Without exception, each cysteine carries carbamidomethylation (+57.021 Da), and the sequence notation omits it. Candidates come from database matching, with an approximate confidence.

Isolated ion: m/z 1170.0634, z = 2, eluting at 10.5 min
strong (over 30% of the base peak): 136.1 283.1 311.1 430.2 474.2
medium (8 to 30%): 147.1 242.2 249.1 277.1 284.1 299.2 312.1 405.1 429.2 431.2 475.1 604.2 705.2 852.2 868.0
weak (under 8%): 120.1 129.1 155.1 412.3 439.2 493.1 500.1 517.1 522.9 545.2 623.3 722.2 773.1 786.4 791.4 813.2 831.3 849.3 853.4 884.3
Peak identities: immonium F at 120.1 | y1-18 at 129.1 | y1 at 147.1 | a2 at 283.1 | b2 at 311.1 | y4-18 at 412.3 | y4 at 430.2 | y4+i at 431.2 | b3 at 474.2 | b3+i at 475.1 | y5-17 at 500.1 | y5 at 517.1 | y6 at 604.2 | y7 at 705.2 | b6 at 786.4 | y8 at 852.2 | y17-18^2 at 868.0
Best match: YFYIQAVDTSGNKFTSSPGEK
Confidence: 99%
Modifications: none; Theoretical neutral mass: 2338.1117 Da; Precursor error: +0.2 ppm; Intensity explained: 65%; Cleavages seen: 9 of 20; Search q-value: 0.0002; Measured neutral mass: 2338.112 Da; Order not shown by the fragments: Y1-F2, I4-A6, V7-K13, P18-E20

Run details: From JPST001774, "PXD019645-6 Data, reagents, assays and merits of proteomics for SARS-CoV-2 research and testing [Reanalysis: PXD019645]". Proteins were digested with trypsin. MS/MS acquired on Orbitrap Fusion Lumos. Fragment m/z values are accurate only to about 0.5.